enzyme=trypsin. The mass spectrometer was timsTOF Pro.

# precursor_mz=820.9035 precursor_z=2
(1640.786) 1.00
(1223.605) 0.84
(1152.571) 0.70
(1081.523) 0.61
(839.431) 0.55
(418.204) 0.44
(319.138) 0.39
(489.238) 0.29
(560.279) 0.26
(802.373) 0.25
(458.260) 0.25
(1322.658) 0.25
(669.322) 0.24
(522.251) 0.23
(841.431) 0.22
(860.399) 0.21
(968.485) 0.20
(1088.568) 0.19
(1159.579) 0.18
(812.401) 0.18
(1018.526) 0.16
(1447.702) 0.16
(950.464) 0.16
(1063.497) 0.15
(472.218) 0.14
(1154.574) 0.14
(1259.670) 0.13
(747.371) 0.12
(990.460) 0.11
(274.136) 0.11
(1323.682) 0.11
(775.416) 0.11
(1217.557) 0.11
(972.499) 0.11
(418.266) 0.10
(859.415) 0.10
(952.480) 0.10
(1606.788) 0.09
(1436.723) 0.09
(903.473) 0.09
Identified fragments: {"y4": 522.251, "y5": 669.322, "y7": 839.431, "y9": 1081.523, "y10": 1152.571, "y11": 1223.605, "y12": 1322.658, "y13": 1436.723, "b2": 319.138, "b3": 418.204, "b4": 489.238, "b5": 560.279, "b7": 802.373, "b8": 859.415, "b9": 972.499, "y4-CH4SO": 458.260, "y8-NH3": 950.464, "y9-H2O": 1063.497, "y10-CH4SO": 1088.568, "b4-NH3": 472.218, "b11-NH3": 1217.557, "precursor-NH3²⁺": 812.401}
Best match: (cam)-FNVAANQGLFDLM(ox)K, 70%
Measured neutral mass: 1639.792 Da